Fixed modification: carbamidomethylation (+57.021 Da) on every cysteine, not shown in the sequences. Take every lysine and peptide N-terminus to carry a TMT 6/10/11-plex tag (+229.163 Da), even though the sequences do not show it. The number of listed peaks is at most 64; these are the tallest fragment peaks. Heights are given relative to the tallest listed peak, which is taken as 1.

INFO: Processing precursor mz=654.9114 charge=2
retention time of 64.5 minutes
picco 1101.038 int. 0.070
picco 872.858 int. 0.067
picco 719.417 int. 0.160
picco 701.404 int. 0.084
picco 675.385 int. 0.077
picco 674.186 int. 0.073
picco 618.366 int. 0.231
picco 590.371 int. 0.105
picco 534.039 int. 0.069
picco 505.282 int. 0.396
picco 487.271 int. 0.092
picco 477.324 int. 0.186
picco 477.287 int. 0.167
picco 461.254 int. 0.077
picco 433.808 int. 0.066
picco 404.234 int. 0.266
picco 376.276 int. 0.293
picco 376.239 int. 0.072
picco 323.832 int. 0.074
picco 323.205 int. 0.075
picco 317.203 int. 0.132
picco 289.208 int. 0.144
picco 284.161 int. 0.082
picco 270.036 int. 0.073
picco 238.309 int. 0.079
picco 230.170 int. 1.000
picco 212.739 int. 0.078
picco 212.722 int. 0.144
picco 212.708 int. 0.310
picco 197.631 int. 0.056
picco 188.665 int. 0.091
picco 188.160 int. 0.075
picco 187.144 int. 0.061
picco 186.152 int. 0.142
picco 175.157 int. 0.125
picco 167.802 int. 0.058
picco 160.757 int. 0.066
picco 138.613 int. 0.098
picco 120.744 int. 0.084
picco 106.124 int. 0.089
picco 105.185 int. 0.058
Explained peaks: 376.276 y1 +K | 477.324 y2 +T | 317.203 b1 +S | 404.234 b2 +S | 505.282 b3 +T | 618.366 b4 +L | 719.417 b5 +T | 487.271 b3-H2O | 701.404 b5-H2O | 289.208 a1 | 376.239 a2 | 477.287 a3 | 590.371 a4 | 230.170 cleaved tag
Peptide: SSTLTLTK (99%)
Elemental formula: C52[13C]8H107N11[15N]2O18 | Precursor error: +1.2 ppm | Backbone bonds with an ion: 7 of 7 | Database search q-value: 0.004 | Specificity: one end was not made by the enzyme

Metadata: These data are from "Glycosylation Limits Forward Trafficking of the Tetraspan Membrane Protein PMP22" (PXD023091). The sample was obtained from Homo sapiens. Recorded for this sample: strain: HEK293; material: cell lysate; treatment: anti-myc co-immunoprecipitation (PMP22 bait); extract: anti-myc immunoprecipitate; method: TMT 6-plex, MudPIT LC-MS/MS. Proteins were subjected to digestion with trypsin. Fragmentation = HCD.